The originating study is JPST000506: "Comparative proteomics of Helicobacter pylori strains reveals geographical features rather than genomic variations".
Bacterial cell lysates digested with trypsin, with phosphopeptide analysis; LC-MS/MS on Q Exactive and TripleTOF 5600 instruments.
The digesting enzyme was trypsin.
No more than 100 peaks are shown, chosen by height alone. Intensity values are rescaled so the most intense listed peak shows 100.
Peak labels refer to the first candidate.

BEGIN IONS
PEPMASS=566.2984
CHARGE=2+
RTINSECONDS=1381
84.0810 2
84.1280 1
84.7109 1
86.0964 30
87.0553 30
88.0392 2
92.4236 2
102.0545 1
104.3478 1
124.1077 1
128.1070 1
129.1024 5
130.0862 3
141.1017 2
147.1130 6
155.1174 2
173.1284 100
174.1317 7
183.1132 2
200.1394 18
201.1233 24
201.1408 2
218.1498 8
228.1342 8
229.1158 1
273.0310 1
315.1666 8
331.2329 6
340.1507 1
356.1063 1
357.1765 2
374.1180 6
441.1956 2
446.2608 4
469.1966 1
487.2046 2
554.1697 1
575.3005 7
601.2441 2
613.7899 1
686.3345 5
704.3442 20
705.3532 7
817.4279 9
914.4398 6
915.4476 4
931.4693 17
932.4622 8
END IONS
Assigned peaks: y(1) at 147.1130 | y(2) at 218.1498 | y(3) at 331.2329 | y(4) at 446.2608 | y(5) at 575.3005 | y(6) at 704.3442 | y(7) at 817.4279 | y(8) at 931.4693 | b(2) at 201.1233 | b(3) at 315.1666 | b(6) at 686.3345 | b(8) at 914.4398 | y(1)-H2O at 129.1024 | y(1)-NH3 at 130.0862 | y(2)-H2O at 200.1394 | b(2)-H2O at 183.1132 | a(2) at 173.1284 | internal LN at 228.1342 | internal DI at 229.1158 | internal EED-H2O at 356.1063 | internal NIE at 357.1765 | internal EED at 374.1180 | internal IEED at 487.2046 | immonium K-NH3 at 84.0810 | immonium L/I at 86.0964 | immonium N at 87.0553 | immonium D at 88.0392 | immonium E at 102.0545 | a(2) isotope at 174.1317 | y(2)-H2O isotope at 201.1408 | y(6) isotope at 705.3532 | b(8) isotope at 915.4476
Hits:
1. SLNIEEDIAK, probability 99%
Formula: C48H82N12O19 | Calculated mass: 1130.5819 Da | Matched intensity: 92% | Cleavages seen: 8 of 9 | Neutral mass: 1130.582 Da